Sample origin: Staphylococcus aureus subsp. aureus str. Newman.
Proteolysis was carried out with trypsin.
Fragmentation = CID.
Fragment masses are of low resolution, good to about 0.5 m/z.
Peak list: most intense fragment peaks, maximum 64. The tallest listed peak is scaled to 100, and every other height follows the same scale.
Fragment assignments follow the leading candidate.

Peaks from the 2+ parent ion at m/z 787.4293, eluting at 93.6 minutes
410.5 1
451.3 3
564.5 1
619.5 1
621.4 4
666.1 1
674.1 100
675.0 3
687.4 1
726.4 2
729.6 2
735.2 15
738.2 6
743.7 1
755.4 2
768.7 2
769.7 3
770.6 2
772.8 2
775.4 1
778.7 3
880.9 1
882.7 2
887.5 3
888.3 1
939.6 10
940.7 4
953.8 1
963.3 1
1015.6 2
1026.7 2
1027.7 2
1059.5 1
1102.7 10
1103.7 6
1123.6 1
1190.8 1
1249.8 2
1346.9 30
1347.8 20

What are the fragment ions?
mz,ion
451.3,y3
621.4,y5
768.7,y6
939.6,y8
1102.7,y9
1346.9,y11
674.1,y11++
738.2,y12++
940.7,y8 isotope
1103.7,y9 isotope
1347.8,y11 isotope

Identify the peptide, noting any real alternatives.
VKPFYGNFGIYLR
Estimated confidence: very strong

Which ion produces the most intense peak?
m/z 674.1: y11++, the last 11 residues (PFYGNFGIYLR), charge 2+.

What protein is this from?
Probable glycine dehydrogenase (decarboxylating) subunit 2 (gcvPB, A6QH79), residues 324 to 336.

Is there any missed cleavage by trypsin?
None were missed.